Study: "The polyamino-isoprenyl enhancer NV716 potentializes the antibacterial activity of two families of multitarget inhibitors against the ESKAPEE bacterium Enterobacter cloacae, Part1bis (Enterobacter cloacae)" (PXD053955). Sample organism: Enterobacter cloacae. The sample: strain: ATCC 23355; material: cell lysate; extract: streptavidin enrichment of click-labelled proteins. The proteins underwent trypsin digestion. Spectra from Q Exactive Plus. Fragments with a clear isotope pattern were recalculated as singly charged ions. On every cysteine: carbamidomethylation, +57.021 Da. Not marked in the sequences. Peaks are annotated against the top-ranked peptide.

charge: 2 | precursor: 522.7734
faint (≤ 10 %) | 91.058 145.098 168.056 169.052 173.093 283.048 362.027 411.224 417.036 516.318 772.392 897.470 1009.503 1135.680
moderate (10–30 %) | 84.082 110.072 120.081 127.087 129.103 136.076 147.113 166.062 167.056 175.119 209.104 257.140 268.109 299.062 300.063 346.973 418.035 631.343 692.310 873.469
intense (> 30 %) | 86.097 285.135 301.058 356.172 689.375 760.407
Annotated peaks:
y1 175.119
y7 689.375
y8 760.407
y9 897.470
b2 285.135
b3 356.172
a2 257.140
int. HA 209.104
H immonium 110.072
F immonium 120.081
Candidates:
1) FHAPGGFGVR, probability 90%
Modifications: none; Molecular formula: C49H69N15O11; Error: +2.1 ppm; Share of listed intensity explained: 45%; Bonds covered: 4 of 9; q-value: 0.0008; Neutral mass: 1043.532 Da; Residues whose order the peaks leave open: P4-V9